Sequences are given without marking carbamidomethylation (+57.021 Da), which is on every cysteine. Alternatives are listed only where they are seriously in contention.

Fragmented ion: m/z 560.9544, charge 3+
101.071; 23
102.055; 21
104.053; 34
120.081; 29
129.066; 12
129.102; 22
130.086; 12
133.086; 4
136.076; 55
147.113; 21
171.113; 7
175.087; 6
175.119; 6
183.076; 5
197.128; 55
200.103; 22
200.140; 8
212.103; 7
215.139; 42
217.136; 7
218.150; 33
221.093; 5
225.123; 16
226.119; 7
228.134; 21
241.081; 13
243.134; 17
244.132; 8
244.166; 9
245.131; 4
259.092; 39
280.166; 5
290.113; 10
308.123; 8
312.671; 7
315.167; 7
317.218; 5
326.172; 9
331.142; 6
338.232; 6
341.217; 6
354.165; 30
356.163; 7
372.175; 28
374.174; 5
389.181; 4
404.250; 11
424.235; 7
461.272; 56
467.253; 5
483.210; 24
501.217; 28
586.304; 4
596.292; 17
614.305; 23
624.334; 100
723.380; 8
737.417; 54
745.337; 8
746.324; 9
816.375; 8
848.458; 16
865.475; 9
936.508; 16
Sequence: EIEELMAQIYGSVAK (prob. 99%)
PTMs: none | Theoretical neutral mass: 1679.8440 Da | Precursor error: -1.6 ppm | Share of listed intensity explained: 80% | Bonds covered: 13 of 14 | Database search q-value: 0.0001 | Protein match: Notochord granular surface (ngs, B3DI58) | Residues: 263-277 | Organism: Danio rerio | Neutral mass: 1679.841 Da | Order not fixed by the main ion series: E1-I2
Peak identities: imm(Q) = 101.071; a1 = 102.055; imm(M) = 104.053; y1-H2O = 129.102; y1-NH3 = 130.086; imm(Y) = 136.076; y1 = 147.113; internal-VA = 171.113; internal-AQ = 200.103; y2-H2O = 200.140; a2 = 215.139; internal-LM-CO = 217.136; y2 = 218.150; internal-YG = 221.093; b2-H2O = 225.123; internal-EE-H2O = 241.081; b2 = 243.134; internal-LM = 245.131; internal-EE = 259.092; internal-YGS-H2O = 290.113; internal-YGS = 308.123; y6++ = 312.671; internal-GSVA = 315.167; y3 = 317.218; internal-MAQ = 331.142; b3-H2O = 354.165; internal-ELM-H2O = 356.163; b3 = 372.175; internal-ELM = 374.174; y4 = 404.250; y8-H2O++ = 424.235; y5 = 461.272; b4-H2O = 483.210; b4 = 501.217; a5 = 586.304; b5-H2O = 596.292; b5 = 614.305; y6 = 624.334; y7 = 737.417; b6 = 745.337; b7 = 816.375; y8-NH3 = 848.458; y8 = 865.475; y9 = 936.508

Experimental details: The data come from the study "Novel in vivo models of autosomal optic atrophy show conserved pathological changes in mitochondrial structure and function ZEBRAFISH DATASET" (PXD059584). The sample originates from Danio rerio. Conditions of this sample: material: larval heads. Digest: trypsin. Instrument | Q Exactive. Note that fragments of known charge are reported as if singly charged.